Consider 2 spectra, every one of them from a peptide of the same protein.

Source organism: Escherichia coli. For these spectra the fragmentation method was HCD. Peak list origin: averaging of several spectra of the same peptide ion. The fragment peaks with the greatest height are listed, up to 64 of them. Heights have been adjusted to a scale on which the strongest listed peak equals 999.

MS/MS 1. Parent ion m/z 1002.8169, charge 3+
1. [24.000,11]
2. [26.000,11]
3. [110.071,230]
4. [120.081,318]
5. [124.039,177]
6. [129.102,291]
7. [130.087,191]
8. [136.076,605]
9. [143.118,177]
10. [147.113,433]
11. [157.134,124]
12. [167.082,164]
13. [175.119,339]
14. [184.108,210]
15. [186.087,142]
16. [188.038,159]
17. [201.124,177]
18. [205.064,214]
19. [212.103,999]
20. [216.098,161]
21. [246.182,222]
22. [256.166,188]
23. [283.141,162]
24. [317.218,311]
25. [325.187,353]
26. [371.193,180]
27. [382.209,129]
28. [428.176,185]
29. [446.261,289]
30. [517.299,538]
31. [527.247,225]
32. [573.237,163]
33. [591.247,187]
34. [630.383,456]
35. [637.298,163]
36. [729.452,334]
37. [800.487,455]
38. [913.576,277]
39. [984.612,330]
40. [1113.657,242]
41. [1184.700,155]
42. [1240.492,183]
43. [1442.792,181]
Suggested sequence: GM(+15.99)N(+0.98)TAVGDEGGYAPNLGSNAEALAVIAEAVK
Estimated confidence: confident, 98%
Peaks accounted for: y1-H2O (129.102), y1-NH3 (130.087), imm Y (136.076), y1 (147.113), PN-CO internal (184.108), NA internal (186.087), b2 (205.064), PN internal (212.103), y2 (246.182), ALA internal (256.166), APN internal (283.141), y3 (317.218), PNL internal (325.187), AEAV internal (371.193), PNLG internal (382.209), b5-CH4SO (428.176), y4 (446.261), y5 (517.299), b6-CH4SO (527.247), b6-H2O (573.237), b6 (591.247), y6 (630.383), y7 (729.452), y8 (800.487), y9 (913.576), y10 (984.612), y11 (1113.657), y12 (1184.700), b13 (1240.492), y15 (1442.792)

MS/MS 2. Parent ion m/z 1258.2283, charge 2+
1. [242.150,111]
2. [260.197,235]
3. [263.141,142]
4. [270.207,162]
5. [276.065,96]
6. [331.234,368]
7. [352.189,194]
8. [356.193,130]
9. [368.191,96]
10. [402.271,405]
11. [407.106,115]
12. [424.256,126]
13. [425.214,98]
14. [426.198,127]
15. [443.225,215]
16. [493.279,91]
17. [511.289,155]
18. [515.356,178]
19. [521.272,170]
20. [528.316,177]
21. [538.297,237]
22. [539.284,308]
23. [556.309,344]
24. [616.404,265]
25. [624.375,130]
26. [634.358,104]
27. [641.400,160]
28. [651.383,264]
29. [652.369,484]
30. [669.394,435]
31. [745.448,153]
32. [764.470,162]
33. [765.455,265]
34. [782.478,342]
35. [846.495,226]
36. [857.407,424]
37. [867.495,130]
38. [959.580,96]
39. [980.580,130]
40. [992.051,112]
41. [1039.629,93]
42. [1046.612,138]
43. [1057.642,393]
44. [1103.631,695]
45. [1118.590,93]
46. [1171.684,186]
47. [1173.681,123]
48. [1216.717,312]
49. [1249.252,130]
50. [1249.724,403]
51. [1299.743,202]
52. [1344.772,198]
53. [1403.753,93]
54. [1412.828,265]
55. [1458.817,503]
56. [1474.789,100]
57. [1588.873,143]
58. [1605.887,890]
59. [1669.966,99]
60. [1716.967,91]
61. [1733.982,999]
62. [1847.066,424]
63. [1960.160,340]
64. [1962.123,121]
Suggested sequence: GIANSILIKFNQIGSLTETLAAIK
Estimated confidence: confident, 99%
Peaks accounted for: b3 (242.150), y2 (260.197), y3 (331.234), b4 (356.193), y4 (402.271), b5-H2O (425.214), b5-NH3 (426.198), b5 (443.225), y5 (515.356), a6 (528.316), b6-H2O (538.297), b6-NH3 (539.284), b6 (556.309), y6 (616.404), a7 (641.400), b7-H2O (651.383), b7-NH3 (652.369), b7 (669.394), y7 (745.448), b8-H2O (764.470), b8-NH3 (765.455), b8 (782.478), y8 (846.495), y16 2+ (867.495), y9 (959.580), y18 2+ (980.580), b19-H2O 2+ (992.051), b10-H2O (1039.629), y10 (1046.612), b10 (1057.642), y11 (1103.631), b11 (1171.684), y12 (1216.717), precursor-NH3 2+ (1249.724), b12 (1299.743), y13 (1344.772), b13 (1412.828), y14 (1458.817), y15-NH3 (1588.873), y15 (1605.887), b16 (1669.966), y16-NH3 (1716.967), y16 (1733.982), y17 (1847.066), y18 (1960.160)

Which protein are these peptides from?
Enolase (eno, P0A6P9).

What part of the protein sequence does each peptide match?
GMNTAVGDEGGYAPNLGSNAEALAVIAEAVK (201-231), GIANSILIKFNQIGSLTETLAAIK (334-357).

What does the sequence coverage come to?
Of 432 residues, they cover 55 (13%).